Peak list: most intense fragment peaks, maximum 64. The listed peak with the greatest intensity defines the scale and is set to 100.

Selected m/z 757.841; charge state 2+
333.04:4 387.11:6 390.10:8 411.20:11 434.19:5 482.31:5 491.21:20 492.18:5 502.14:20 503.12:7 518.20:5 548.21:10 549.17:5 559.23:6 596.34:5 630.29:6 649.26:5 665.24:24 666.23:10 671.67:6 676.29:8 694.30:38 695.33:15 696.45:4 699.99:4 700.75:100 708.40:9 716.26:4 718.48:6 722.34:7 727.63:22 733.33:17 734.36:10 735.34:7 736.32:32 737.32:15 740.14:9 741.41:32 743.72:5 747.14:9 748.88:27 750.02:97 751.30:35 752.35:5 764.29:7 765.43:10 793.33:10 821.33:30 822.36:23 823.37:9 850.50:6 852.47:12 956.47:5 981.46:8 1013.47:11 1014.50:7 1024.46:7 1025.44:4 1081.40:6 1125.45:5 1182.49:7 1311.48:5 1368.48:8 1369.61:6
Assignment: DRDDYVPYTGE(+57.02)K (confidence 0.70)
Neutral mass: 1513.667 Da
Assignments: 333.04: y2; 387.11: b3; 390.10: y3; 491.21: y4; 492.18: y4+i; 502.14: b4; 503.12: b4+i; 665.24: b5; 666.23: b5+i; 700.75: y11^2; 733.33: y6-H2O; 734.36: y6-H2O+i; 736.32: a6; 748.88: precursor-H2O^2; 751.30: y6; 752.35: y6+i; 764.29: b6; 850.50: y7; 1013.47: y8; 1014.50: y8+i; 1024.46: b8; 1025.44: b8+i; 1125.45: b9; 1182.49: b10; 1368.48: b11; 1369.61: b11+i

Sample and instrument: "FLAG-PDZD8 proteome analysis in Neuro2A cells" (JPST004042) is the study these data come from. Source organism: Mus musculus. The sample: strain: Neuro2A; material: cells; extract: anti-FLAG immunoprecipitate, SDS-PAGE separated. The protease used was trypsin. The peptides were measured on LTQ Orbitrap. MS2 resolution: low (0.5 m/z tolerance).